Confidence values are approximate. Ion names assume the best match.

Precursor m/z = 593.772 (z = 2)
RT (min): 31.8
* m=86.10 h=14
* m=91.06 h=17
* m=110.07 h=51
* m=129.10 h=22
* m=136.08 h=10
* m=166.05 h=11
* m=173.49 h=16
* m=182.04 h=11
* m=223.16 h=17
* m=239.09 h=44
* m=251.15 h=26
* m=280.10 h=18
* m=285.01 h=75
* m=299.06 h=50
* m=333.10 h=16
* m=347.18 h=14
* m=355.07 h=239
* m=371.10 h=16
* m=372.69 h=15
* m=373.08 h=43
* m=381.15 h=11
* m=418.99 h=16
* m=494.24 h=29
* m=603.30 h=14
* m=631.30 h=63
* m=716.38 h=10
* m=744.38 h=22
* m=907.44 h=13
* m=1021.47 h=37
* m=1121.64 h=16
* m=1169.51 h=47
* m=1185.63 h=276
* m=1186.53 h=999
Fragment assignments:
166.05,y1
280.10,y2
251.15,b2
494.24,b4
631.30,b5
744.38,b6
372.69,b6^2
907.44,b7
347.18,b3-18
223.16,a2
603.30,a5
716.38,a6
1186.53,prec
86.10,imm L/I
110.07,imm H
136.08,imm Y
Rank 1: HLNEHLYNM[+15.9949], 0.90
Chemical formula: C51H75N15O16S
Theoretical neutral mass: 1185.5237 Da
Cleavages seen: 6 of 8
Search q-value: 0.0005
From protein: Calpain small subunit 1 (CAPNS1, P04632)
Residues: 204-212
Observed mass: 1185.529 Da
Stretches of unproven order: H1-L2, N3-E4

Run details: The biological material was derived from Homo sapiens. Sample details: run type: fraction series; strain: SK-N-MC expressing HLA-A*02:01; material: cells; health: Ewing sarcoma; treatment: untreated; extract: HLA class I peptides (bb7.2 immunoprecipitation); fraction: 8. Take into account that no protease digestion was applied to these peptides. The mass spectrometer used for acquisition was Orbitrap Fusion.